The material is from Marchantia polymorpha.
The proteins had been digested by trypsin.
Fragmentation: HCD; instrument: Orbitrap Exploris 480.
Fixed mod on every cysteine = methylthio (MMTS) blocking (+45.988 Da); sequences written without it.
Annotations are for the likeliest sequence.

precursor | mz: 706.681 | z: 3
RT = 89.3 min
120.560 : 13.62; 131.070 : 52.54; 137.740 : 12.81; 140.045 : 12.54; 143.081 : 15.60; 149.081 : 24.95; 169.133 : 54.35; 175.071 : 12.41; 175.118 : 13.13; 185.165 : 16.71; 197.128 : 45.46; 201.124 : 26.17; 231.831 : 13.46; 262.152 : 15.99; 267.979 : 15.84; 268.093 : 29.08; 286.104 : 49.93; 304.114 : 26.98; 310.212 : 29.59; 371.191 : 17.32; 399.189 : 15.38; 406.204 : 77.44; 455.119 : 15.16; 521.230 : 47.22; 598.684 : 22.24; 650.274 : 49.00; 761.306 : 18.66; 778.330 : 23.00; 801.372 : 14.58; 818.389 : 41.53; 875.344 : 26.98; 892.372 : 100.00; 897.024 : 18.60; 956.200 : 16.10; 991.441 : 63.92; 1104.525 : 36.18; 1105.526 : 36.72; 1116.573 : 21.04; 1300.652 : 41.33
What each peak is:
m/z 169.13: PV-28 internal
m/z 175.07: a2
m/z 175.12: y1
m/z 197.13: PV internal
m/z 201.12: LS internal
m/z 262.15: y2
m/z 286.10: b3-18
m/z 304.11: b3
m/z 310.21: LPV internal
m/z 399.19: b4-18
m/z 406.20: y4
m/z 521.23: y5
m/z 650.27: y6
m/z 761.31: y7-17
m/z 778.33: y7
m/z 818.39: b8
m/z 875.34: y8-17
m/z 892.37: y8
m/z 991.44: y9
m/z 1104.53: y10
m/z 1105.53: y10+i
m/z 1300.65: y12
Peptide call: DSTLSSNLPVIVNQEDGSSR, probability 99%
Mods: none
Elemental formula: C86H144N26O36
Calculated mass: 2117.0237 Da
Backbone bonds with an ion: 11 of 19
Measured neutral mass: 2117.021 Da
Residues the ladder does not order: D1-T3, L4-L8, P9-V10, G17-S18